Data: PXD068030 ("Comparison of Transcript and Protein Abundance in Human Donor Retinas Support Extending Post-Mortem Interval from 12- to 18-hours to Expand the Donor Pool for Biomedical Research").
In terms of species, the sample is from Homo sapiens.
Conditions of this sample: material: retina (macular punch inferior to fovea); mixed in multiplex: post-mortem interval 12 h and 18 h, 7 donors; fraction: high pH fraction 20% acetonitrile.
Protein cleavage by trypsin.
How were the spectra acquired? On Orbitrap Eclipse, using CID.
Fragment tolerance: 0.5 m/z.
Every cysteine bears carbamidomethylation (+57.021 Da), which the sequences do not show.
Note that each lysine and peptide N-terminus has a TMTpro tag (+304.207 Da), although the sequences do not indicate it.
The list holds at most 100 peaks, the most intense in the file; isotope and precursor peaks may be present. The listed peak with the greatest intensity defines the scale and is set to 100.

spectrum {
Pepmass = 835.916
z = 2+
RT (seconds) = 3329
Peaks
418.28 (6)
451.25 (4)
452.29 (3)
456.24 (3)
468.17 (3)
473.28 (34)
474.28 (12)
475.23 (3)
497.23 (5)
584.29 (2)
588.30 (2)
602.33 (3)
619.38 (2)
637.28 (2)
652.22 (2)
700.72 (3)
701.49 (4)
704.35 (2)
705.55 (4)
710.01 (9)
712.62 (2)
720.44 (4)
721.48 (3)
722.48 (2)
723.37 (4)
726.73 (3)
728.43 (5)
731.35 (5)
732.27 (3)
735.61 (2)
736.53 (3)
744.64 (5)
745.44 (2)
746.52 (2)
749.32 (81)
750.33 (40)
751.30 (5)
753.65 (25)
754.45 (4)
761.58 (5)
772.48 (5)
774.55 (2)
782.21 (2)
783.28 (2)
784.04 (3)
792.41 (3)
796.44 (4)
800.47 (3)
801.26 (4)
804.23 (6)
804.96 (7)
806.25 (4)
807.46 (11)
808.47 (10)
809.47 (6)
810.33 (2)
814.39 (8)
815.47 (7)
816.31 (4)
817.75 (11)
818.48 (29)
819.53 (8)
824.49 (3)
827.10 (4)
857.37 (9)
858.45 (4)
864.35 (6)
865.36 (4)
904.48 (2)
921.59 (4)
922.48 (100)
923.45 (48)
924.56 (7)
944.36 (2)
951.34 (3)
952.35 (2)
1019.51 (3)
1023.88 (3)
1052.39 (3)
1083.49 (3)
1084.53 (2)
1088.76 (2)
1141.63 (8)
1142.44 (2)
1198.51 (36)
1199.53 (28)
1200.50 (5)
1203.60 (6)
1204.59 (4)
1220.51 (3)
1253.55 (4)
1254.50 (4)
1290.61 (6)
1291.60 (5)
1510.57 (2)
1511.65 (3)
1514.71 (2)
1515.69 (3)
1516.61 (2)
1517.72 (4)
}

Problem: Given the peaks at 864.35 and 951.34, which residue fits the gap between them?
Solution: The difference is 86.99, which corresponds to serine (S), residue mass 87.03.

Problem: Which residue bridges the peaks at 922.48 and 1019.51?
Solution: Here the gap is 97.03, a match for proline (P) with its residue mass of 97.05.

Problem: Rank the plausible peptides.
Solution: LGGSTSDPPSSQSF
Certainty: 99%

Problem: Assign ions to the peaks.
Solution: {"418.28": "b1", "468.17": "y4", "619.38": "b4", "652.22": "y6", "720.44": "b5", "731.35": "y7-H2O", "749.32": "y7", "750.33": "y7 13C", "807.46": "b6", "864.35": "y8", "865.36": "y8 13C", "904.48": "b7-H2O", "922.48": "b7", "923.45": "b7 13C", "951.34": "y9", "952.35": "y9 13C", "1019.51": "b8", "1052.39": "y10", "1203.60": "b10", "1204.59": "b10 13C", "1253.55": "y13", "1254.50": "y13 13C", "1290.61": "b11", "1291.60": "b11 13C"}

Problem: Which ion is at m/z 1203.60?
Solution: That's b10 at m/z 1203.60, in other words the first 10 residues (LGGSTSDPPS), charge 1+.